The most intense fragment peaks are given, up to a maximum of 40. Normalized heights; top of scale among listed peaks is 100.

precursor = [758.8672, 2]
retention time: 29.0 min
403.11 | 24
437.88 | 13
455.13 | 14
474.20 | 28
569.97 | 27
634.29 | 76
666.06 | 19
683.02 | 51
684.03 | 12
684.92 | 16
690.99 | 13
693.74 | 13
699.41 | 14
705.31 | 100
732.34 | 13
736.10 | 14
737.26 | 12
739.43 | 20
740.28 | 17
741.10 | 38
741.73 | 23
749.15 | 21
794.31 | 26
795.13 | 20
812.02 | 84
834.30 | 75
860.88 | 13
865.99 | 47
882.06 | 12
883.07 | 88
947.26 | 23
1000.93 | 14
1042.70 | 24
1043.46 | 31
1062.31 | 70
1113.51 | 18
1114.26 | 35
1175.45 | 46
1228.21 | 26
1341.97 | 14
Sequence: GANVLDLEAC[Carbamidomethyl]ANNR
Est. probability: 99%
PTMs: carbamidomethylation on C10
Formula: C60H101N21O23S
Theoretical neutral mass: 1515.7100 Da
Mass error: +6.5 ppm
Explained intensity: 62%
Cleavages seen: 9 of 13
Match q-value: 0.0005
Protein match: tRNA 2-selenouridine synthase (C8U37_1248, A0A2T5IBA4)
Protein positions: 171-184
Species: Trichococcus patagoniensis
Order not shown by the fragments: G1-V4, N13-R14
Fragment assignments:
403.11 | 24 "y3"
437.88 | 13 "n/a"
455.13 | 14 "b5"
474.20 | 28 "y4"
569.97 | 27 "b6"
634.29 | 76 "y5"
666.06 | 19 "b7-NH3"
683.02 | 51 "b7"
684.03 | 12 "b7 isotope"
684.92 | 16 "n/a"
690.99 | 13 "n/a"
693.74 | 13 "n/a"
699.41 | 14 "n/a"
705.31 | 100 "y6"
732.34 | 13 "n/a"
736.10 | 14 "n/a"
737.26 | 12 "n/a"
739.43 | 20 "n/a"
740.28 | 17 "n/a"
741.10 | 38 "n/a"
741.73 | 23 "n/a"
749.15 | 21 "n/a"
794.31 | 26 "b8-H2O"
795.13 | 20 "n/a"
812.02 | 84 "n/a"
834.30 | 75 "y7"
860.88 | 13 "n/a"
865.99 | 47 "n/a"
882.06 | 12 "n/a"
883.07 | 88 "b9"
947.26 | 23 "y8"
1000.93 | 14 "n/a"
1042.70 | 24 "n/a"
1043.46 | 31 "b10"
1062.31 | 70 "y9"
1113.51 | 18 "n/a"
1114.26 | 35 "b11"
1175.45 | 46 "y10"
1228.21 | 26 "b12"
1341.97 | 14 "n/a"

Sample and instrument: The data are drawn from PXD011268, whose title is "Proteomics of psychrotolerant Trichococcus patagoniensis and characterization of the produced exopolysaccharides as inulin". In terms of species, the sample is from Trichococcus patagoniensis. Recorded for this sample: strain: DSM 18806T; material: cells; treatment: growth at 0 °C; extract: French press lysate, in-gel tryptic digest; fraction: gel slice c. The peptides come from proteins digested with trypsin. Instrument used: LTQ Orbitrap. Fragmentation used: CID. MS2 resolution: low (0.5 m/z tolerance).